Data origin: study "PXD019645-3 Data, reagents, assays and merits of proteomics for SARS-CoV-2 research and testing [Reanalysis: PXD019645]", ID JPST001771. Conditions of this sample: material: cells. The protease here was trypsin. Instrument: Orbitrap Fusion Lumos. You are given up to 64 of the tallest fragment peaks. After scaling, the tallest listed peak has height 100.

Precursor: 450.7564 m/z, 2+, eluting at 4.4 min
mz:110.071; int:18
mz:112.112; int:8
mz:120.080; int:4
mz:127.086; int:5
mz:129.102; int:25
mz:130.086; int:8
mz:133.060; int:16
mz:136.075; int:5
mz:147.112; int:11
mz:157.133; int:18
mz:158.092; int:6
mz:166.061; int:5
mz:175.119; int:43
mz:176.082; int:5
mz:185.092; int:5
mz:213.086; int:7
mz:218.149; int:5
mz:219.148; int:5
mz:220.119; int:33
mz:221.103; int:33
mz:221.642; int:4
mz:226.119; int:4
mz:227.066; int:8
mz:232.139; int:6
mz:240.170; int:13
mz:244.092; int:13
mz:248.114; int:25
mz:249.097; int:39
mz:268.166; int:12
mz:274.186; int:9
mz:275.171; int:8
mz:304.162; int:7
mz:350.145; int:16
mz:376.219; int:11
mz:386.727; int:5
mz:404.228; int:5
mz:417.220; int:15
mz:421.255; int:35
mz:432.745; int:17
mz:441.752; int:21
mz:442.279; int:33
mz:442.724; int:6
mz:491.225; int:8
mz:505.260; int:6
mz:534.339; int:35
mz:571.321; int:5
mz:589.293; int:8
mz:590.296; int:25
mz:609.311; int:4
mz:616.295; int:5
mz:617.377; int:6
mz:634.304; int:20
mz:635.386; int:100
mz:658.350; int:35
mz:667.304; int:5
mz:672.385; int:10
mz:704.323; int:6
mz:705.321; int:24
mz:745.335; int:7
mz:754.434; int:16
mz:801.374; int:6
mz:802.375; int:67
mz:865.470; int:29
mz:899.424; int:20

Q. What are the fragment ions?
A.
| m/z | ion |
|---|---|
| 175.12 | y1 +R |
| 274.19 | y2 +V |
| 421.26 | y3 +F |
| 534.34 | y4 +I |
| 635.39 | y5 +T |
| 386.73 | y6++ +H |
| 158.09 | y1-NH3 |
| 404.23 | y3-NH3 |
| 617.38 | y5-H2O |
| 754.43 | y6-H2O |
| 248.11 | b2-H2O |
| 249.10 | b2-NH3 |
| 350.15 | b3-NH3 |
| 609.31 | b5-H2O |
| 441.75 | p-H2O++ |
| 110.07 | immonium H |
| 120.08 | immonium F |

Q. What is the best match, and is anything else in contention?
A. QHTIFVR (very high)

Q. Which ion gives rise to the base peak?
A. m/z: 635.386 | Ion: y5 | Description: the last 5 residues (TIFVR), charge 1+